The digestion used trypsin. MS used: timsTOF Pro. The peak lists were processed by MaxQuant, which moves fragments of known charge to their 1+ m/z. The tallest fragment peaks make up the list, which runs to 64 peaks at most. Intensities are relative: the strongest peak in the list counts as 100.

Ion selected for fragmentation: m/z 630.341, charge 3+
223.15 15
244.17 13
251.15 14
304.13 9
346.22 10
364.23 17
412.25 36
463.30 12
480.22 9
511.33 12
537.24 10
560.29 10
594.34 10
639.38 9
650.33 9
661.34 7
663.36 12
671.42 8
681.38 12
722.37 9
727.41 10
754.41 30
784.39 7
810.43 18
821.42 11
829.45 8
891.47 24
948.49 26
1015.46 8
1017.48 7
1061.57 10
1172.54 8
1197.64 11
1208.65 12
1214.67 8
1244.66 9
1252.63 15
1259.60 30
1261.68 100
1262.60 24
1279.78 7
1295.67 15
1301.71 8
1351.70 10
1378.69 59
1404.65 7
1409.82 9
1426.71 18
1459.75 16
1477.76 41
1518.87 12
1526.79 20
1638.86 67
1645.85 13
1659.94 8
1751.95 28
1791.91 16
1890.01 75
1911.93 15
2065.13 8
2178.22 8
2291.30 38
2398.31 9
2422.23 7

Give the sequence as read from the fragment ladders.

From precursor m/z 630.341 and charge 3+, the neutral mass comes to 1888.001 Da.

From a start of water plus a proton (19.018), the y ions read from the C-terminal end:
y2 244.17: +225.15 = perhaps K + P (order unknown)
y4 412.25: +168.08 = perhaps A + P (order unknown)
y5 511.33: +99.08 = V
y6 639.38: +128.05 = Q
y7 754.41: +115.03 = D
y8 891.47: +137.06 = H
y9 948.49: +57.02 = G
y10 1061.57: +113.08 = L/I
y11 1208.65: +147.08 = F
y12 1295.67: +87.02 = S
y13 1426.71: +131.04 = M
y15 1638.86: +212.15 = perhaps L/I + V (order unknown)
y16 1751.95: +113.09 = L/I
Subtract the last y ion from the whole peptide (MH+): 137.06 = H

b-ion series, N-terminus onward, starting at 1.007 (a proton):
b2 251.15: +250.14 = perhaps H + L/I (order unknown)
b3 364.23: +113.08 = L/I
b4 463.30: +99.07 = V
b5 594.34: +131.04 = M
b6 681.38: +87.04 = S
b 1378.69: +697.31 = a gap, not read here
b 1477.76: +99.07 = V
b 1645.85: +168.09 = perhaps A + P (order unknown)
Subtracting water and the last b ion from MH+: 225.15 = perhaps K + P (order unknown)

These singly charged ions give only part of the sequence: HLLVMSFLGHDQV[gap 168.09][gap 225.15]. L is written for L/I.

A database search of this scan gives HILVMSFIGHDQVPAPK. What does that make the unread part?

PA weighs 168.090, for the gap of 168.09.
PK weighs 225.148, for the gap of 225.15.
Whole peptide: calculated 1888.003 Da, measured 1888.001.

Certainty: almost certain
Ions assigned:
y2 +PK: 244.17
y4 +PA: 412.25
y5 +V: 511.33
y6 +Q: 639.38
y7 +D: 754.41
y8 +H: 891.47
y9 +G: 948.49
y10 +I: 1061.57
y11 +F: 1208.65
y12 +S: 1295.67
y13 +M: 1426.71
y15 +LV: 1638.86
y16 +I: 1751.95
b2 +HI: 251.15
b3 +L: 364.23
b4 +V: 463.30
b5 +M: 594.34
b6 +S: 681.38
b12: 1378.69
b13 +V: 1477.76
b15 +PA: 1645.85
b3-H2O: 346.22
b6-H2O: 663.36
b7-H2O: 810.43
b13-H2O: 1459.75
a2: 223.15
int HDQV: 480.22